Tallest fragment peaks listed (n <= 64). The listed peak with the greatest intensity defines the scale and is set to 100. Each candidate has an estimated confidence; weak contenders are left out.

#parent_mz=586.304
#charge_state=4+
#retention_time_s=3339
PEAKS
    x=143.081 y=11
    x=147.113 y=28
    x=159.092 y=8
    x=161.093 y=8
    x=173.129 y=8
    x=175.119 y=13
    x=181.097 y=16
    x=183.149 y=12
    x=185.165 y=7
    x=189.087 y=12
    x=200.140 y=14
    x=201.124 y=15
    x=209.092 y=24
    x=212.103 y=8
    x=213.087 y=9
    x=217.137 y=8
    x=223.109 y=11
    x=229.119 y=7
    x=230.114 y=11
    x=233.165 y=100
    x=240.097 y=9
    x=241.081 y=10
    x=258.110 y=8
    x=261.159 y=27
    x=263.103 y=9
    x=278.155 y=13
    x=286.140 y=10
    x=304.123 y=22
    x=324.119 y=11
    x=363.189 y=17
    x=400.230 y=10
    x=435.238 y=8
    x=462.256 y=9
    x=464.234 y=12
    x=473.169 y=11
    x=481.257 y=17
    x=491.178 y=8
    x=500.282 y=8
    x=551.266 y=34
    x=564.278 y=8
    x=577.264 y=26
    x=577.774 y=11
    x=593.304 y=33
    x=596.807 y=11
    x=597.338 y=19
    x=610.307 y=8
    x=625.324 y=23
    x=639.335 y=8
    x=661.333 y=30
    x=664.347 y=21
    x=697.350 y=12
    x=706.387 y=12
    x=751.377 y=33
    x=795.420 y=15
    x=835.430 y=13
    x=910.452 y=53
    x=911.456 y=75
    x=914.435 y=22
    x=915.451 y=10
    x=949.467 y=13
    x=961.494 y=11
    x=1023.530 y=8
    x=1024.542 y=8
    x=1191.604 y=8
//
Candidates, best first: {"EPDLRLENVQRFPSPEM(ox)IR": "60%", "other": "40%"}
Neutral mass: 2341.187 Da
Peaks accounted for:
- 175.12: y1
- 209.09: b2-H2O
- 324.12: b3-H2O
- 435.24: y3
- 500.28: y4-CH4SO
- 564.28: y4
- 593.30: b5-H2O
- 597.34: y5-CH4SO
- 661.33: y5
- 706.39: b6-H2O
- 835.43: b7-H2O
- 949.47: b8-H2O
Looks chimeric with: QEYSLSWMK/2 at m/z 586.28, with y1 147.11, b2 258.11, y2 278.16, y3 464.23, y4 551.27, y5 664.35, y6 751.38

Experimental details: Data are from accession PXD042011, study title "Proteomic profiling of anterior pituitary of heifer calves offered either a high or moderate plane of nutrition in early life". The analysed material came from Bos taurus. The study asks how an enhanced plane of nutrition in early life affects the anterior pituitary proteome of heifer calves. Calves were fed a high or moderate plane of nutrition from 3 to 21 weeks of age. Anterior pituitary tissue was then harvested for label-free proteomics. Sample conditions: material: anterior pituitary; time: 21 weeks of age. Proteins were subjected to digestion with trypsin. Fragmentation: HCD; instrument: Q Exactive HF.